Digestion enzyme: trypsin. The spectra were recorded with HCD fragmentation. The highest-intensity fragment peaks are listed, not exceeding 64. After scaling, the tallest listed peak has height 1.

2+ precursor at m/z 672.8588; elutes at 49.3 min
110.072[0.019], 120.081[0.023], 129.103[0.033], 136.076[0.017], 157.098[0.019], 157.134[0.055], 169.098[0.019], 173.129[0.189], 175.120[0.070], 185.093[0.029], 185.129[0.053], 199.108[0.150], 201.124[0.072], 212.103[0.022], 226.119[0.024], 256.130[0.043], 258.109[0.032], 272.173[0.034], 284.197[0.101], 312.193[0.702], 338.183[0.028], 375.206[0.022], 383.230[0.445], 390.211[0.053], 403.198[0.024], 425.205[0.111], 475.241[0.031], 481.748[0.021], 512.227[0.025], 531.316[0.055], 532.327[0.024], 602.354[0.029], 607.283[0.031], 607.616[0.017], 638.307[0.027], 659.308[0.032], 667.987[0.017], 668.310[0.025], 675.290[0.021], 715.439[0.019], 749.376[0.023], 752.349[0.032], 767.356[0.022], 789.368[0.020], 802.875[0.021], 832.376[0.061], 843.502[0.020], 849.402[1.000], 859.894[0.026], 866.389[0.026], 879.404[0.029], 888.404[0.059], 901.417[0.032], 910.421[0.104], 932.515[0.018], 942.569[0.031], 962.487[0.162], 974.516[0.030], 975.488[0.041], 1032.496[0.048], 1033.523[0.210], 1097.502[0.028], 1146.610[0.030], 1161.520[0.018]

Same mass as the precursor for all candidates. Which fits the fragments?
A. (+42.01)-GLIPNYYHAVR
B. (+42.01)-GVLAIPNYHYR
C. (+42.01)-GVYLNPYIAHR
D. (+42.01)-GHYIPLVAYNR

B, sequence (+42.01)-GVLAIPNYHYR.

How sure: 0.99
Peak labels: {"y(6)": 849.402, "b(3)": 312.193, "b(4)": 383.230, "y(8)": 1033.523, "y(7)": 962.487, "b(2)": 199.108, "y(6)^2": 425.205, "a(3)": 284.197, "y(1)": 175.120, "y(6)-NH3": 832.376, "internal LA-CO": 157.134, "internal LA": 185.129, "y(5)": 752.349, "y(3)": 475.241, "y(9)": 1146.610, "y(2)": 338.183, "y(4)": 638.307, "internal PNYH": 512.227, "internal PN": 212.103, "y(7)^2": 481.748, "internal PNYHY": 675.290, "imm. H": 110.072, "imm. Y": 136.076}